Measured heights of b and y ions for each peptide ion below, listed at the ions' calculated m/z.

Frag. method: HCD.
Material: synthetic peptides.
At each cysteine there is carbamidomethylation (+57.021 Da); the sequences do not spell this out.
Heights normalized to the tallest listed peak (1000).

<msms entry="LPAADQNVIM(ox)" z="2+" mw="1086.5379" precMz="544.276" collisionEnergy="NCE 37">
<peak_list>
  <ion mz="166.053" intensity="1000" annotation="y1"/>
  <ion mz="211.144" intensity="39" annotation="b2"/>
  <ion mz="279.137" intensity="161" annotation="y2"/>
  <ion mz="282.181" intensity="29" annotation="b3"/>
  <ion mz="353.218" intensity="28" annotation="b4"/>
  <ion mz="468.245" intensity="53" annotation="b5"/>
  <ion mz="596.304" intensity="78" annotation="b6"/>
  <ion mz="710.347" intensity="196" annotation="b7"/>
  <ion mz="809.415" intensity="82" annotation="b8"/>
</peak_list>
</msms>

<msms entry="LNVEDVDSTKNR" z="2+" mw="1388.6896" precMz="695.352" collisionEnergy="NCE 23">
<peak_list>
  <ion mz="175.119" intensity="52" annotation="y1"/>
  <ion mz="228.134" intensity="884" annotation="b2"/>
  <ion mz="289.162" intensity="100" annotation="y2"/>
  <ion mz="327.203" intensity="325" annotation="b3"/>
  <ion mz="417.257" intensity="65" annotation="y3"/>
  <ion mz="456.245" intensity="157" annotation="b4"/>
  <ion mz="467.733" intensity="26" annotation="y8²⁺"/>
  <ion mz="518.305" intensity="82" annotation="y4"/>
  <ion mz="532.254" intensity="230" annotation="y9²⁺"/>
  <ion mz="571.272" intensity="208" annotation="b5"/>
  <ion mz="581.789" intensity="1000" annotation="y10²⁺"/>
  <ion mz="605.337" intensity="362" annotation="y5"/>
  <ion mz="638.810" intensity="504" annotation="y11²⁺"/>
  <ion mz="670.341" intensity="114" annotation="b6"/>
  <ion mz="720.363" intensity="507" annotation="y6"/>
  <ion mz="785.368" intensity="164" annotation="b7"/>
  <ion mz="819.432" intensity="350" annotation="y7"/>
  <ion mz="872.400" intensity="24" annotation="b8"/>
  <ion mz="934.459" intensity="558" annotation="y8"/>
  <ion mz="1063.501" intensity="592" annotation="y9"/>
  <ion mz="1101.542" intensity="25" annotation="b10"/>
  <ion mz="1162.570" intensity="266" annotation="y10"/>
  <ion mz="1215.585" intensity="18" annotation="b11"/>
</peak_list>
</msms>

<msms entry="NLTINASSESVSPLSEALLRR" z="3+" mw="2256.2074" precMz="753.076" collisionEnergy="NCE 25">
<peak_list>
  <ion mz="228.134" intensity="404" annotation="b2"/>
  <ion mz="314.716" intensity="21" annotation="y5²⁺"/>
  <ion mz="329.182" intensity="227" annotation="b3"/>
  <ion mz="442.266" intensity="36" annotation="b4"/>
  <ion mz="556.309" intensity="30" annotation="b5"/>
  <ion mz="571.338" intensity="43" annotation="y10²⁺"/>
  <ion mz="627.346" intensity="58" annotation="b6"/>
  <ion mz="664.388" intensity="61" annotation="y12²⁺"/>
  <ion mz="728.910" intensity="73" annotation="y13²⁺"/>
  <ion mz="772.426" intensity="138" annotation="y14²⁺"/>
  <ion mz="815.942" intensity="541" annotation="y15²⁺"/>
  <ion mz="851.460" intensity="315" annotation="y16²⁺"/>
  <ion mz="908.482" intensity="1000" annotation="y17²⁺"/>
  <ion mz="965.024" intensity="605" annotation="y18²⁺"/>
  <ion mz="1015.547" intensity="943" annotation="y19²⁺"/>
</peak_list>
</msms>

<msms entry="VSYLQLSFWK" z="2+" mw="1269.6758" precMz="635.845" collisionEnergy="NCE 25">
<peak_list>
  <ion mz="147.113" intensity="173" annotation="y1"/>
  <ion mz="187.108" intensity="467" annotation="b2"/>
  <ion mz="333.192" intensity="214" annotation="y2"/>
  <ion mz="350.171" intensity="342" annotation="b3"/>
  <ion mz="404.721" intensity="34" annotation="y6²⁺"/>
  <ion mz="461.263" intensity="61" annotation="y7²⁺"/>
  <ion mz="463.255" intensity="156" annotation="b4"/>
  <ion mz="480.261" intensity="184" annotation="y3"/>
  <ion mz="542.795" intensity="348" annotation="y8²⁺"/>
  <ion mz="567.293" intensity="520" annotation="y4"/>
  <ion mz="586.311" intensity="68" annotation="y9²⁺"/>
  <ion mz="591.314" intensity="90" annotation="b5"/>
  <ion mz="680.377" intensity="561" annotation="y5"/>
  <ion mz="704.398" intensity="78" annotation="b6"/>
  <ion mz="808.435" intensity="1000" annotation="y6"/>
  <ion mz="921.519" intensity="683" annotation="y7"/>
  <ion mz="938.498" intensity="28" annotation="b8"/>
  <ion mz="1084.583" intensity="634" annotation="y8"/>
  <ion mz="1124.578" intensity="25" annotation="b9"/>
  <ion mz="1171.615" intensity="456" annotation="y9"/>
</peak_list>
</msms>

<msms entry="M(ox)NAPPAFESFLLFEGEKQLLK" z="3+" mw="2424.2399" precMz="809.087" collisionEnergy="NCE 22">
<peak_list>
  <ion mz="147.113" intensity="9" annotation="y1"/>
  <ion mz="260.197" intensity="6" annotation="y2"/>
  <ion mz="262.086" intensity="378" annotation="b2"/>
  <ion mz="333.123" intensity="528" annotation="b3"/>
  <ion mz="430.175" intensity="9" annotation="b4"/>
  <ion mz="501.340" intensity="7" annotation="y4"/>
  <ion mz="598.265" intensity="4" annotation="b6"/>
  <ion mz="815.499" intensity="9" annotation="y7"/>
  <ion mz="840.964" intensity="18" annotation="y14²⁺"/>
  <ion mz="914.498" intensity="24" annotation="y15²⁺"/>
  <ion mz="950.017" intensity="5" annotation="y16²⁺"/>
  <ion mz="998.543" intensity="98" annotation="y17²⁺"/>
  <ion mz="1047.069" intensity="1000" annotation="y18²⁺"/>
  <ion mz="1082.588" intensity="134" annotation="y19²⁺"/>
  <ion mz="1091.609" intensity="10" annotation="y9"/>
  <ion mz="1139.609" intensity="23" annotation="y20²⁺"/>
  <ion mz="1204.694" intensity="5" annotation="y10"/>
</peak_list>
</msms>

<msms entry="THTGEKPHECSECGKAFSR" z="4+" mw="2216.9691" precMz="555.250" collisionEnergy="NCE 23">
<peak_list>
  <ion mz="239.114" intensity="279" annotation="b2"/>
  <ion mz="340.162" intensity="30" annotation="b3"/>
  <ion mz="376.190" intensity="14" annotation="b7²⁺"/>
  <ion mz="409.219" intensity="14" annotation="y3"/>
  <ion mz="413.205" intensity="33" annotation="y7²⁺"/>
  <ion mz="480.257" intensity="39" annotation="y4"/>
  <ion mz="522.226" intensity="41" annotation="y13³⁺"/>
  <ion mz="526.226" intensity="18" annotation="b5"/>
  <ion mz="564.924" intensity="56" annotation="y14³⁺"/>
  <ion mz="580.247" intensity="21" annotation="b15³⁺"/>
  <ion mz="601.258" intensity="17" annotation="y10²⁺"/>
  <ion mz="607.938" intensity="13" annotation="y15³⁺"/>
  <ion mz="626.946" intensity="198" annotation="y16³⁺"/>
  <ion mz="660.628" intensity="1000" annotation="y17³⁺"/>
  <ion mz="665.779" intensity="32" annotation="y11²⁺"/>
  <ion mz="697.294" intensity="49" annotation="b12²⁺"/>
  <ion mz="782.835" intensity="39" annotation="y13²⁺"/>
</peak_list>
</msms>

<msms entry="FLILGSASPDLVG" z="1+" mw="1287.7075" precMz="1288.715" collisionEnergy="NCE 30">
<peak_list>
  <ion mz="261.160" intensity="965" annotation="b2"/>
  <ion mz="288.192" intensity="67" annotation="y3"/>
  <ion mz="374.244" intensity="1000" annotation="b3"/>
  <ion mz="487.328" intensity="233" annotation="b4"/>
  <ion mz="500.271" intensity="791" annotation="y5"/>
  <ion mz="544.349" intensity="99" annotation="b5"/>
  <ion mz="587.304" intensity="222" annotation="y6"/>
  <ion mz="631.381" intensity="156" annotation="b6"/>
  <ion mz="702.419" intensity="202" annotation="b7"/>
  <ion mz="789.451" intensity="244" annotation="b8"/>
  <ion mz="1001.530" intensity="178" annotation="b10"/>
</peak_list>
</msms>

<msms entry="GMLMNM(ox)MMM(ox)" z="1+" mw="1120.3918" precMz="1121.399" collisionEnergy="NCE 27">
<peak_list>
  <ion mz="166.053" intensity="155" annotation="y1"/>
  <ion mz="189.069" intensity="97" annotation="b2"/>
  <ion mz="297.094" intensity="265" annotation="y2"/>
  <ion mz="302.153" intensity="454" annotation="b3"/>
  <ion mz="428.134" intensity="271" annotation="y3"/>
  <ion mz="433.194" intensity="104" annotation="b4"/>
  <ion mz="547.237" intensity="328" annotation="b5"/>
  <ion mz="575.170" intensity="1000" annotation="y4"/>
  <ion mz="689.213" intensity="712" annotation="y5"/>
  <ion mz="694.272" intensity="556" annotation="b6"/>
  <ion mz="820.253" intensity="488" annotation="y6"/>
  <ion mz="825.313" intensity="469" annotation="b7"/>
  <ion mz="933.337" intensity="404" annotation="y7"/>
  <ion mz="956.353" intensity="319" annotation="b8"/>
</peak_list>
</msms>

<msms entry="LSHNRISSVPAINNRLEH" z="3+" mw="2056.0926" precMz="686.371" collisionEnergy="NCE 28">
<peak_list>
  <ion mz="156.077" intensity="479" annotation="y1"/>
  <ion mz="201.123" intensity="47" annotation="b2"/>
  <ion mz="285.119" intensity="37" annotation="y2"/>
  <ion mz="304.667" intensity="27" annotation="b5²⁺"/>
  <ion mz="338.182" intensity="18" annotation="b3"/>
  <ion mz="361.209" intensity="15" annotation="b6²⁺"/>
  <ion mz="391.699" intensity="41" annotation="y6²⁺"/>
  <ion mz="398.203" intensity="15" annotation="y3"/>
  <ion mz="404.725" intensity="48" annotation="b7²⁺"/>
  <ion mz="448.241" intensity="397" annotation="y7²⁺"/>
  <ion mz="497.775" intensity="323" annotation="b9²⁺"/>
  <ion mz="532.286" intensity="1000" annotation="y9²⁺"/>
  <ion mz="546.301" intensity="81" annotation="b10²⁺"/>
  <ion mz="554.305" intensity="17" annotation="y4"/>
  <ion mz="581.820" intensity="233" annotation="y10²⁺"/>
  <ion mz="608.326" intensity="23" annotation="b5"/>
  <ion mz="638.362" intensity="34" annotation="b12²⁺"/>
  <ion mz="668.347" intensity="76" annotation="y5"/>
  <ion mz="695.383" intensity="19" annotation="b13²⁺"/>
  <ion mz="782.390" intensity="248" annotation="y6"/>
  <ion mz="803.445" intensity="13" annotation="y14²⁺"/>
  <ion mz="830.456" intensity="44" annotation="b15²⁺"/>
  <ion mz="860.466" intensity="55" annotation="y15²⁺"/>
  <ion mz="886.998" intensity="45" annotation="b16²⁺"/>
  <ion mz="895.474" intensity="263" annotation="y7"/>
  <ion mz="928.996" intensity="65" annotation="y16²⁺"/>
  <ion mz="951.519" intensity="490" annotation="b17²⁺"/>
  <ion mz="994.543" intensity="454" annotation="b9"/>
  <ion mz="1063.564" intensity="587" annotation="y9"/>
  <ion mz="1162.633" intensity="62" annotation="y10"/>
</peak_list>
</msms>